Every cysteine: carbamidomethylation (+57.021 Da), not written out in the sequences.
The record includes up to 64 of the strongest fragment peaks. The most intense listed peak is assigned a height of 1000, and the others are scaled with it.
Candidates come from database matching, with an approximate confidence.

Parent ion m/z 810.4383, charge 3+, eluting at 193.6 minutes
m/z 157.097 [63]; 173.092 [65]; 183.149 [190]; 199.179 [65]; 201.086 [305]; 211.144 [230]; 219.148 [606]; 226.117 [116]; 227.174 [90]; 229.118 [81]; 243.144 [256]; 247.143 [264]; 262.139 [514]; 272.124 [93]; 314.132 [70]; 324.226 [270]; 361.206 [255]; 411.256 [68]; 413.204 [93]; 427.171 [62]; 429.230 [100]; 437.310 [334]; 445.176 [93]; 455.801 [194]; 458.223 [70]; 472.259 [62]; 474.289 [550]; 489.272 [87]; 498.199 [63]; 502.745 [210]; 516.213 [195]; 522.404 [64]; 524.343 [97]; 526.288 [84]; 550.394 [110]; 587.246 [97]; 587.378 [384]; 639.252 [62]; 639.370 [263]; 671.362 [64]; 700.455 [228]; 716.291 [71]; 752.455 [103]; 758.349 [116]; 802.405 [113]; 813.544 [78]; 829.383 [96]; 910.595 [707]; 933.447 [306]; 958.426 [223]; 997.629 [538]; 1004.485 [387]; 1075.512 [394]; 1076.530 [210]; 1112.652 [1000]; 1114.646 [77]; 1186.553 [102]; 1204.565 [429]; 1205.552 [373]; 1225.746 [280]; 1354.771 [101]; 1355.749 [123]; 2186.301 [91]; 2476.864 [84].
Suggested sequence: FVNKPDTMAAELDSPLLLLVDK (very strong, 99%)
Modified residues: none | Calculated monoisotopic mass: 2428.2923 Da | Precursor mass error: +0.3 ppm | Bond coverage: 15 of 21 | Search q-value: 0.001 | Measured neutral mass: 2428.293 Da | Specificity: one end was not made by the enzyme | Order not shown by the fragments: F1-V2, N3-T7, D21-K22
Explained peaks: 173.092 [internal-AE-CO]; 183.149 [internal-PL-CO]; 199.179 [internal-LL-CO]; 201.086 [internal-AE]; 211.144 [internal-PL]; 219.148 [a(2)]; 227.174 [internal-LL]; 229.118 [internal-LD]; 243.144 [internal-NK]; 247.143 [b(2)]; 262.139 [y(2)]; 272.124 [internal-AAE]; 314.132 [internal-PDT]; 324.226 [internal-PLL]; 361.206 [y(3)]; 411.256 [internal-SPLL]; 413.204 [internal-LDSP]; 437.310 [internal-PLLL]; 445.176 [internal-PDTM]; 455.801 [y(8)^2]; 458.223 [b(8)-H2O^2]; 472.259 [b(4)-NH3]; 474.289 [y(4)]; 502.745 [b(9)^2]; 516.213 [internal-PDTMA]; 550.394 [internal-PLLLL]; 587.246 [internal-PDTMAA]; 587.378 [y(5)]; 700.455 [y(6)]; 802.405 [b(7)]; 813.544 [y(7)]; 910.595 [y(8)]; 933.447 [b(8)]; 997.629 [y(9)]; 1004.485 [b(9)]; 1075.512 [b(10)]; 1112.652 [y(10)]; 1186.553 [b(11)-H2O]; 1204.565 [b(11)]; 1225.746 [y(11)]; 1354.771 [y(12)]

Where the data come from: Material from Pseudomonas aeruginosa PAO1 was analysed. Recorded for this sample: material: cells; medium: M9 minimal medium; time: 16 h (mid-log phase). Peptides were generated by digestion with trypsin. The instrument in this experiment was Q Exactive.